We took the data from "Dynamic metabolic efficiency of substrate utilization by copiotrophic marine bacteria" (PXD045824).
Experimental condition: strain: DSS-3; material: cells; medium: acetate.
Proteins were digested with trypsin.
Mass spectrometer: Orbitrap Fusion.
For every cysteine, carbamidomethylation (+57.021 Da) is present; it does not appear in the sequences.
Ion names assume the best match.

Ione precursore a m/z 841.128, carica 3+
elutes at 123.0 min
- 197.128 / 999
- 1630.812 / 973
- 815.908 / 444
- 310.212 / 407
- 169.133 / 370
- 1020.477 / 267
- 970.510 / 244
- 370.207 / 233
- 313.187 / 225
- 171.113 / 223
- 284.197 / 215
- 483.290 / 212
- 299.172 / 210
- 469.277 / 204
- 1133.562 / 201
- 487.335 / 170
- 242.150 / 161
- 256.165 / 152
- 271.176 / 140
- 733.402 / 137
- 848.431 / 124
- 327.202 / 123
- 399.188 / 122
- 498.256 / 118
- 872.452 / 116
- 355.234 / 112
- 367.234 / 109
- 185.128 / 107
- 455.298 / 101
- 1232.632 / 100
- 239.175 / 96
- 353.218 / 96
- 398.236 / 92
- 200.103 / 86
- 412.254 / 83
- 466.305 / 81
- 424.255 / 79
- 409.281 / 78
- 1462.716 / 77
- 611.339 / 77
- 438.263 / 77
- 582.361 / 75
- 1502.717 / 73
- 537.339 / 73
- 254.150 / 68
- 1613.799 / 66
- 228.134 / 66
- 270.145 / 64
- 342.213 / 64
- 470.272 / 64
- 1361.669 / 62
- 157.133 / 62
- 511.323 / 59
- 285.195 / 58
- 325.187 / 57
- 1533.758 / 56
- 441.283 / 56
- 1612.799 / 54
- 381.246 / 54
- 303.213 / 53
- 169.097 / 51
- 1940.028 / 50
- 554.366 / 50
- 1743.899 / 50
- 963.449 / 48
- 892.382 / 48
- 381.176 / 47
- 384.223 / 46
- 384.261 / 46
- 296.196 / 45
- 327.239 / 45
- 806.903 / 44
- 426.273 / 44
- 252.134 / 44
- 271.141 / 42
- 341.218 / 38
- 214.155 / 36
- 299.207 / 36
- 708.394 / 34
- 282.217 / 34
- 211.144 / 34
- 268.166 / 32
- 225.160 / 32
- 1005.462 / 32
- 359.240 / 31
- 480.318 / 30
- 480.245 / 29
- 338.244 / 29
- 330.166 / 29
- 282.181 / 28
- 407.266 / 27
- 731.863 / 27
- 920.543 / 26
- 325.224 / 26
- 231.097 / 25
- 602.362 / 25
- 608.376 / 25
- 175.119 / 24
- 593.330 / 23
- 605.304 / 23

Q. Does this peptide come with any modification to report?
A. Negative.

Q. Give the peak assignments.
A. y2 303.213 | y4 487.335 | y5 602.362 | y6 733.402 | y7 848.431 | y8 963.449 | y9 1020.477 | y10 1133.562 | y11 1232.632 | y12 1361.669 | y13 1462.716 | y13(2+) 731.863 | y14 1533.758 | y15 1630.812 | y15(2+) 815.908 | y16 1743.899 | y16(2+) 872.452 | y18 1940.028 | y18(2+) 970.510 | b2 171.113 | b3 284.197 | b4 355.234 | b5 426.273 | b6 483.290 | b7 582.361 | y15-H2O 1612.799 | y15-H2O(2+) 806.903 | a4 327.239 | a6 455.298 | a7 554.366 | internal-AAG 200.103 | internal-AGV 228.134 | internal-PAT-H2O 252.134 | internal-GVP 254.150 | internal-AIA 256.165 | internal-PAT 270.145 | internal-IPA 282.181 | internal-VPV 296.196 | internal-AAGV 299.172 | internal-PVI 310.212 | internal-IAAG 313.187 | internal-AGVP 325.187 | internal-AIAA 327.202 | internal-TEV 330.166 | internal-GVPV 353.218 | internal-VIPA 381.246 | internal-PATE 399.188 | internal-PVIP 407.266 | internal-VPVI 409.281 | internal-PATEV 498.256 | internal-PATEVL 611.339 | y15-H2O 13C 1613.799

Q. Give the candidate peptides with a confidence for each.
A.
* VAIAAGVPVIPATEVLGDDMDAIRK: near certain

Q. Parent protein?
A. Pyruvate carboxylase (pyc, Q5LU87, Ruegeria pomeroyi), residues 125 to 149.

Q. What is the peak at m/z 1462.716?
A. m/z 1462.716: y13, the last 13 residues (TEVLGDDMDAIRK), charge 1+.

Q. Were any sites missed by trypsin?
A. 1 altogether: after R24.

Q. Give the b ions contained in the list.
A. b2, b3, b4, b5, b6 and b7.